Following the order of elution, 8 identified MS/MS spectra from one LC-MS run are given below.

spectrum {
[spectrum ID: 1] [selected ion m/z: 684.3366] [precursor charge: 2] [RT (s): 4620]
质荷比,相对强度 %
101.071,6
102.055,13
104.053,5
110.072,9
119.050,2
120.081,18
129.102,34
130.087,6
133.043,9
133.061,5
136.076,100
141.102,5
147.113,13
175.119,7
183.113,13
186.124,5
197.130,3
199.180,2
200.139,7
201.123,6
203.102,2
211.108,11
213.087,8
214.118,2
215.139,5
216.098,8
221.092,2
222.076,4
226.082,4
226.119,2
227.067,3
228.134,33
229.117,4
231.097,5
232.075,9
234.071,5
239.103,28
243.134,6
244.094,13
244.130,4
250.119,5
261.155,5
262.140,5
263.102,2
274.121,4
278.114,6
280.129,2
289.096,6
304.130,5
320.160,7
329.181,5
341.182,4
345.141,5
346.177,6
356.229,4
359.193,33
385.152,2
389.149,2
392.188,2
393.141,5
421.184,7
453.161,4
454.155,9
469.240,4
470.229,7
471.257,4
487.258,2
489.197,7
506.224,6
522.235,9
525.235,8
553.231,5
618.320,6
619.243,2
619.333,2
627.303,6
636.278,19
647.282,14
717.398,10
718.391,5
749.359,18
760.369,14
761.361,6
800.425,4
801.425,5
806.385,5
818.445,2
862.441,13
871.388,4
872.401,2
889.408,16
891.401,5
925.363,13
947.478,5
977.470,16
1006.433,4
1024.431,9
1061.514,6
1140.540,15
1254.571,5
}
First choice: INYDLLNTC[Carbamidomethyl]NK
P(correct): 0.99
Elemental formula: C58H94N16O20S; Mass error: +2.6 ppm; Matched intensity: 42%
Identified fragments: 129.102 y1-H2O, 130.087 y1-NH3, 133.043 imm(C(cam)), 136.076 imm(Y), 147.113 y1, 200.139 a2, 211.108 b2-NH3, 228.134 b2, 244.130 y2-NH3, 261.155 y2, 329.181 internal LNT, 393.141 internal NYD, 421.184 y3, 489.197 b4-NH3, 506.224 b4, 522.235 y4, 619.243 y5-NH3, 636.278 y5, 749.359 y6, 862.441 y7, 947.478 b8, 977.470 y8, 1140.540 y9, 1254.571 y10

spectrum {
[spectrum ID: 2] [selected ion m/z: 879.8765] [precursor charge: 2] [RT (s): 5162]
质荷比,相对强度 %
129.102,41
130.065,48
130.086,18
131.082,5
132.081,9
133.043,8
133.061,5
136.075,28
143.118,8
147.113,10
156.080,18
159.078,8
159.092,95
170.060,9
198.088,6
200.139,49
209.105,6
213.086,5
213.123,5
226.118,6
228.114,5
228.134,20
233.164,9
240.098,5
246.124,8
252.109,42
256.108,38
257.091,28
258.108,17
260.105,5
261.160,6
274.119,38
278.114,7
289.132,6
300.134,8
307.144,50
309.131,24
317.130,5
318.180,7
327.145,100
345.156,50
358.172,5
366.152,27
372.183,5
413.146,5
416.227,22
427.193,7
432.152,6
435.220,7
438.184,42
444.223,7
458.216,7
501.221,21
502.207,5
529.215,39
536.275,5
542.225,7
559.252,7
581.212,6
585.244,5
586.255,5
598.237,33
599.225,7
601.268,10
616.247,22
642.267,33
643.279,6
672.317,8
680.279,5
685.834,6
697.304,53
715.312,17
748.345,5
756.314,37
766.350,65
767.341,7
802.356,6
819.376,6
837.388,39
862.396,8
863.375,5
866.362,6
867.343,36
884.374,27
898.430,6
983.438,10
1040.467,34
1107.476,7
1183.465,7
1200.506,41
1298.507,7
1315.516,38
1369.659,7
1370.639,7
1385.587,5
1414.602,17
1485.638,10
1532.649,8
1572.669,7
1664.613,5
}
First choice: WSAVDC[Carbamidomethyl]GVQNGFMC[Carbamidomethyl]K
P(correct): 0.99
Elemental formula: C74H111N21O23S3; Mass error: +3.4 ppm; Matched intensity: 53%
Identified fragments: 129.102 y1-H2O, 130.086 y1-NH3, 131.082 internal SA-CO, 133.043 imm(C(cam)), 147.113 y1, 159.078 internal SA, 159.092 imm(W), 200.139 internal VQ-CO, 228.134 internal VQ, 246.124 a2, 256.108 b2-H2O, 274.119 b2, 289.132 y2-H2O, 307.144 y2, 317.130 internal C[Carbamidomethyl]GV, 327.145 b3-H2O, 345.156 b3, 416.227 a4, 432.152 internal VDC[Carbamidomethyl]G, 438.184 y3, 444.223 b4, 559.252 b5, 585.244 y4, 642.267 y5, 756.314 y6, 867.343 y7-NH3, 884.374 y7, 983.438 y8, 1040.467 y9, 1183.465 y10-NH3, 1200.506 y10, 1298.507 y11-NH3, 1315.516 y11, 1414.602 y12, 1485.638 y13, 1572.669 y14

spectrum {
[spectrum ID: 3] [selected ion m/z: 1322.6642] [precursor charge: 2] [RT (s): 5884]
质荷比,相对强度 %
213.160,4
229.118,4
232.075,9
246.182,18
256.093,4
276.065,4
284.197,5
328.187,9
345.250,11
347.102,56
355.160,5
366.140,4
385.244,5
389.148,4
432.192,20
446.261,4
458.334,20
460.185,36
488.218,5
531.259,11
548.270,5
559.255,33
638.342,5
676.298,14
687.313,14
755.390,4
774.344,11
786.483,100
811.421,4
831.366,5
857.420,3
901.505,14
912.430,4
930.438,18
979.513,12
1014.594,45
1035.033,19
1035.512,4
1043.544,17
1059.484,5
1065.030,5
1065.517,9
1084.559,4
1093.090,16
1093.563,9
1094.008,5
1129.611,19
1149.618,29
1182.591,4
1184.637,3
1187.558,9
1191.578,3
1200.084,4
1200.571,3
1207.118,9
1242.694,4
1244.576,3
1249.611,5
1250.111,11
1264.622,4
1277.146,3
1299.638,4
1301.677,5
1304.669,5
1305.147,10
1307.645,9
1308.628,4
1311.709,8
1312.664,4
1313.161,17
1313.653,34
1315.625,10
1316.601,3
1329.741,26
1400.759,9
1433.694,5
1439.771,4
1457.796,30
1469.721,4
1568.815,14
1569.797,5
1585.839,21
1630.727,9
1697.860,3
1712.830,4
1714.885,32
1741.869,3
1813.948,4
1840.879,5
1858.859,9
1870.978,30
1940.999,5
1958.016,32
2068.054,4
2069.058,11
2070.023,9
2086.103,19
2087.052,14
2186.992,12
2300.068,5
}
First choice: AC[Carbamidomethyl]DLVQSGVEQGASLDLDGRDIVVK
P(correct): 0.99
Elemental formula: C110H186N32O41S; Mass error: -1.3 ppm; Matched intensity: 81%
Identified fragments: 213.160 internal LV, 229.118 internal DL, 232.075 b2, 246.182 y2, 276.065 internal C[Carbamidomethyl]D, 328.187 internal DLV, 345.250 y3, 347.102 b3, 389.148 internal C[Carbamidomethyl]DL, 432.192 a4, 458.334 y4, 460.185 b4, 488.218 internal C[Carbamidomethyl]DLV, 531.259 a5, 559.255 b5, 687.313 b6, 774.344 b7, 786.483 y7, 831.366 b8, 901.505 y8, 912.430 b9-H2O, 930.438 b9, 979.513 y19^2, 1014.594 y9, 1035.033 y20-NH3^2, 1043.544 y20^2, 1059.484 b10, 1084.559 y21-NH3^2, 1093.090 y21^2, 1094.008 b21^2, 1129.611 y10, 1149.618 y22^2, 1187.558 b11, 1191.578 b23-NH3^2, 1200.084 b23^2, 1207.118 y23^2, 1242.694 y11, 1244.576 b12, 1249.611 b24^2, 1250.111 b24^2 M+1, 1311.709 y12-H2O, 1313.653 prec-H2O^2, 1329.741 y12, 1400.759 y13, 1439.771 y14-H2O, 1457.796 y14, 1568.815 y15-NH3, 1585.839 y15, 1630.727 b16, 1697.860 y16-NH3, 1714.885 y16, 1813.948 y17, 1858.859 b18, 1870.978 y18, 1940.999 y19-NH3, 1958.016 y19, 2068.054 y20-H2O, 2069.058 y20-NH3, 2086.103 y20, 2186.992 b21, 2300.068 b22

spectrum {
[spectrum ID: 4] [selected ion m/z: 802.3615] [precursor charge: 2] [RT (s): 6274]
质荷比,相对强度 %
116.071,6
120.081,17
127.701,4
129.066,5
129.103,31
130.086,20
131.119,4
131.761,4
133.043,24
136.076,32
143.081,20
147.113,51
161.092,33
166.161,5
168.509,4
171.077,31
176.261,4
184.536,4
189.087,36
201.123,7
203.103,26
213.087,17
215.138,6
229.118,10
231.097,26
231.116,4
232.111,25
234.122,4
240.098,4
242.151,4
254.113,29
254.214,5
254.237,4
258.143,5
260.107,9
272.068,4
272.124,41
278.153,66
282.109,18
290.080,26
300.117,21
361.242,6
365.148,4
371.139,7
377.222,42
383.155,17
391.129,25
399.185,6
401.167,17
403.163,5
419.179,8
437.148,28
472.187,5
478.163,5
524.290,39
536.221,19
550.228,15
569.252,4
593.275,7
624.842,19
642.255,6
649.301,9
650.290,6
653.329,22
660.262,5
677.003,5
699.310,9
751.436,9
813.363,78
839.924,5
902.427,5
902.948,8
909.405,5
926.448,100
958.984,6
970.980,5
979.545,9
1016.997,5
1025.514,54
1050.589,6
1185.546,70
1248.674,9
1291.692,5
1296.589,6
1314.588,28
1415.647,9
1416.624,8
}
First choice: TSTEC[Carbamidomethyl]VLC[Carbamidomethyl]EFVMK
P(correct): 0.99
Elemental formula: C67H110N16O23S3; Mass error: -0.5 ppm; Matched intensity: 73%
Identified fragments: 120.081 imm(F), 129.103 y1-H2O, 130.086 y1-NH3, 133.043 imm(C(cam)), 147.113 y1, 161.092 a2, 171.077 b2-H2O, 189.087 b2, 203.103 internal TE-CO, 213.087 internal TE-H2O, 231.097 internal TE, 231.116 internal VM, 232.111 internal C[Carbamidomethyl]V-CO, 260.107 internal C[Carbamidomethyl]V, 272.068 internal EC[Carbamidomethyl]-H2O, 272.124 b3-H2O, 278.153 y2, 290.080 internal EC[Carbamidomethyl], 377.222 y3, 391.129 internal TEC[Carbamidomethyl], 401.167 b4-H2O, 403.163 internal LC[Carbamidomethyl]E, 419.179 b4, 437.148 internal C[Carbamidomethyl]EF, 478.163 internal STEC[Carbamidomethyl], 524.290 y4, 536.221 internal C[Carbamidomethyl]EFV, 593.275 y9^2, 653.329 y5, 660.262 b6-H2O, 699.310 y11-H2O^2, 813.363 y6, 926.448 y7, 1025.514 y8, 1185.546 y9, 1296.589 y10-H2O, 1314.588 y10, 1415.647 y11

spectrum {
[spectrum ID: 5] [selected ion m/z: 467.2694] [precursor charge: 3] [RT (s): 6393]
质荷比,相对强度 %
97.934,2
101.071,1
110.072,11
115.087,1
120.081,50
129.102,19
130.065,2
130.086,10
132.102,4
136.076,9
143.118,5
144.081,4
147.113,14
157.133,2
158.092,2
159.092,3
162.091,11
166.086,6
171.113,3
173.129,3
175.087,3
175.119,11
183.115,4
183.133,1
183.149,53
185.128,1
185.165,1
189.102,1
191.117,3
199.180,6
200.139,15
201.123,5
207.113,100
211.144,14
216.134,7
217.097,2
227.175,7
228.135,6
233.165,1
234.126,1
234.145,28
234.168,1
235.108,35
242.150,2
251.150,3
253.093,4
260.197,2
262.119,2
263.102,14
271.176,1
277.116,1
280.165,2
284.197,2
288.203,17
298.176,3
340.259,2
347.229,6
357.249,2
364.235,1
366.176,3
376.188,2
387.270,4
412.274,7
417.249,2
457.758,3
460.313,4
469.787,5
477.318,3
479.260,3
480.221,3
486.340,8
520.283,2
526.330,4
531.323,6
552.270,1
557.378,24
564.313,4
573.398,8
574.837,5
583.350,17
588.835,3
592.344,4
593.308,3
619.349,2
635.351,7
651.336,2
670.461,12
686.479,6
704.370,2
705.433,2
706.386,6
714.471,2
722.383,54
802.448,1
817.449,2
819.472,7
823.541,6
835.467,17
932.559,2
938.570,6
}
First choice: SFNLDHLLLISK
P(correct): 0.99
Elemental formula: C65H106N16O18; Mass error: -0.5 ppm; Matched intensity: 52%
Identified fragments: 110.072 imm(H), 120.081 imm(F), 129.102 y1-H2O, 130.086 y1-NH3, 147.113 y1, 173.129 internal IS-CO, 183.115 internal IS-H2O, 199.180 internal LL-CO, 200.139 internal NL-CO, 201.123 internal IS, 207.113 a2, 216.134 y2-H2O, 217.097 b2-H2O, 227.175 internal LL, 228.135 internal NL, 234.126 internal FN-CO, 234.145 y2, 235.108 b2, 251.150 internal HL, 253.093 internal DH, 262.119 internal FN, 340.259 internal LLL, 347.229 y3, 364.235 internal HLL, 366.176 internal LDH, 412.274 y7^2, 460.313 y4, 469.787 y8^2, 477.318 internal HLLL, 479.260 internal LDHL, 480.221 internal NLDH, 526.330 y9^2, 573.398 y5, 583.350 y10^2, 686.479 y6, 823.541 y7, 938.570 y8

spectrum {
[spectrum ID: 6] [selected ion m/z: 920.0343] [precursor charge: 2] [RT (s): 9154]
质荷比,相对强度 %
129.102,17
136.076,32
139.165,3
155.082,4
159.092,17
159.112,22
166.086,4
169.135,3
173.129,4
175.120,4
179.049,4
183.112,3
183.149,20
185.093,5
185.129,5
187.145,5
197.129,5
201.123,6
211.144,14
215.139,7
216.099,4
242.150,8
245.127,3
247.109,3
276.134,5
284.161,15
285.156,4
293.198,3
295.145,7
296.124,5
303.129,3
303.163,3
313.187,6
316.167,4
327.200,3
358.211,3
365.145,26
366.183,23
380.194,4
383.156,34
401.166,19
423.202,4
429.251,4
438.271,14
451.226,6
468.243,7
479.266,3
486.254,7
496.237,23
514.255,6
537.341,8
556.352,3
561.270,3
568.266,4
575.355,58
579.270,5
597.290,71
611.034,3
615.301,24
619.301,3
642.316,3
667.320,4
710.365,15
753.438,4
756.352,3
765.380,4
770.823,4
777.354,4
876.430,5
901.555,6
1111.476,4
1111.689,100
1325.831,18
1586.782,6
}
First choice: [Gln->pyro-Glu]-QTTSITLPIVQVPFAIK
P(correct): 0.90
Elemental formula: C87H143N19O24; Mass error: -0.7 ppm; Matched intensity: 63%
Identified fragments: 129.102 y1-H2O, 169.135 internal VP-CO, 173.129 internal SI-CO, 183.112 internal SI-H2O, 183.149 internal LP-CO, 185.093 a2, 185.129 internal AI, 187.145 internal IT-CO, 197.129 internal VP, 201.123 internal SI, 211.144 internal LP, 215.139 internal IT, 296.124 b3-H2O, 316.167 internal PFA, 383.156 b4-H2O, 401.166 b4, 429.251 internal PFAI, 438.271 internal PIVQ, 496.237 b5-H2O, 514.255 b5, 537.341 internal PIVQV, 556.352 y10^2, 575.355 y5, 597.290 b6-H2O, 615.301 b6, 710.365 b7-H2O, 901.555 y8, 1111.689 y10, 1325.831 y12

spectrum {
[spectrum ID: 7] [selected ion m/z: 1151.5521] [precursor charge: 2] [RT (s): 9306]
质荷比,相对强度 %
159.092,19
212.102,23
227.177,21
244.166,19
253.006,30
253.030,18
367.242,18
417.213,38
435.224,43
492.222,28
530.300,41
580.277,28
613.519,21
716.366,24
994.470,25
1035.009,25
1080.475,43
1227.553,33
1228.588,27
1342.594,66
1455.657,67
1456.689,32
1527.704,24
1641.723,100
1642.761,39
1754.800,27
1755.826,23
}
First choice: LGYTIIDALDFSQEMLNC[Carbamidomethyl]AK
P(correct): 0.90
Elemental formula: C101H160N24O33S2; Mass error: -5.4 ppm; Matched intensity: 56%
Identified fragments: 227.177 internal II, 417.213 b4-H2O, 435.224 b4, 492.222 y4, 530.300 b5-H2O, 1080.475 y9, 1227.553 y10, 1342.594 y11, 1455.657 y12, 1641.723 y14, 1754.800 y15

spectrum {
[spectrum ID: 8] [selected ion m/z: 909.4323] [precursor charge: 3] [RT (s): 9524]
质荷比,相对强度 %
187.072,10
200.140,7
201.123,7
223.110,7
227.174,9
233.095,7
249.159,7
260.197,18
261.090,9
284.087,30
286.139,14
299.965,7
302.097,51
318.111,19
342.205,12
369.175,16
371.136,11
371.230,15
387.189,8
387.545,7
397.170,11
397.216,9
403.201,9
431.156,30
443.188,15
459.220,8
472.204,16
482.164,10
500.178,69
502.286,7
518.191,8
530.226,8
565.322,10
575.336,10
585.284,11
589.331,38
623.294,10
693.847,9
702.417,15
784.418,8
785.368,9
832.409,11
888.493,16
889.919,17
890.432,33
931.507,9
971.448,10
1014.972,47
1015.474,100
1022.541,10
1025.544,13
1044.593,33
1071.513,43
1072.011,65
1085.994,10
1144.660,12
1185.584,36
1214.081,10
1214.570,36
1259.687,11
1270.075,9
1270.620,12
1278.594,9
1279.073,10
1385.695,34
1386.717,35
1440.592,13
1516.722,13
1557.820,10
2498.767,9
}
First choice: AVEGDILSYDFMSLC[Carbamidomethyl]HWLSNQLK
P(correct): 0.90
Elemental formula: C122H184N30O37S2; Mass error: -4.7 ppm; Matched intensity: 51%
Identified fragments: 260.197 y2, 284.087 internal EGD-H2O, 286.139 internal VEG, 302.097 internal EGD, 342.205 internal DIL, 371.230 y3-NH3, 472.204 b5, 585.284 b6, 589.331 y5, 702.417 y6, 832.409 y13^2, 888.493 y7, 889.919 y14^2, 971.448 y15^2, 1014.972 y16^2, 1015.474 y16^2 M+1, 1025.544 y8, 1071.513 y17^2, 1072.011 y17^2 M+1, 1185.584 y9, 1214.081 y20^2, 1270.075 y21-NH3^2, 1278.594 y21^2, 1385.695 y11, 1516.722 y12

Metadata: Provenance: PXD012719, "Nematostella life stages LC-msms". Organism of origin: Nematostella vectensis. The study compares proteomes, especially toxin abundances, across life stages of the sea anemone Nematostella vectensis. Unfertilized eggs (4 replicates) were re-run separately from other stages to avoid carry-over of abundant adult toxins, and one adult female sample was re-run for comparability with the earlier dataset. Protease used: trypsin. Run on Q Exactive, fragmented with HCD.